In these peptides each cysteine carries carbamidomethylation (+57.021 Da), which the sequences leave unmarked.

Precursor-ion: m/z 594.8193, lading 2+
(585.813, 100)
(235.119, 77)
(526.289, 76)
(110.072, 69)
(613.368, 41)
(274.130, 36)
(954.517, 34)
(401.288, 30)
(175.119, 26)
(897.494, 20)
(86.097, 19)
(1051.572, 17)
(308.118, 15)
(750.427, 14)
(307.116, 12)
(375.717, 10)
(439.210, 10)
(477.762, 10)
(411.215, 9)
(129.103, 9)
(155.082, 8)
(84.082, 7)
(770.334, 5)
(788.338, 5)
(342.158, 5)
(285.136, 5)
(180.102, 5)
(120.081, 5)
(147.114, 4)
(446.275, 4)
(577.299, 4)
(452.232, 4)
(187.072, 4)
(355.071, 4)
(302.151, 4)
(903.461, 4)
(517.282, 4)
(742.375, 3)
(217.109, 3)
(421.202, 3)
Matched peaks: y1 = 175.119 | y3 = 401.288 | y5 = 613.368 | y6 = 750.427 | y6++ = 375.717 | y7 = 897.494 | y8 = 954.517 | y8++ = 477.762 | y9 = 1051.572 | y9++ = 526.289 | b2 = 235.119 | b4 = 439.210 | y9-H2O++ = 517.282 | b2-H2O = 217.109 | b3-H2O = 274.130 | b4-H2O = 421.202 | b7-H2O = 770.334 | a4 = 411.215 | p-H2O++ = 585.813 | int PG = 155.082 | int FH = 285.136 | int PGF = 302.151 | int GFH = 342.158 | immonium L/I = 86.097 | immonium H = 110.072 | immonium F = 120.081
Likeliest peptide: HPGFHPDLLR
Probability: 99%
Modifications: none; Calculated mass: 1187.6200 Da; Intensity explained: 88%; Source protein: Krueppel-like factor 16 (KLF16, Q9BXK1); Protein positions: 209-218; Organism: Homo sapiens; Observed mass: 1187.624 Da; Stretches of unproven order: P6-D7

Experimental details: Organism of origin: Homo sapiens. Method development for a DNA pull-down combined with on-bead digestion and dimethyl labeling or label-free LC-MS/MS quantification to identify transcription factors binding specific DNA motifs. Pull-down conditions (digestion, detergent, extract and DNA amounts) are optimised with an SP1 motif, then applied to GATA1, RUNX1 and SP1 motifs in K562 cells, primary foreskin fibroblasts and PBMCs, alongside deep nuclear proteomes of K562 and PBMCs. The sample: treatment: SP1 motif DNA; method: label-free; reduction/alkylation: TCEP and MMTS. Digestion was done with trypsin. Fragmentation | HCD.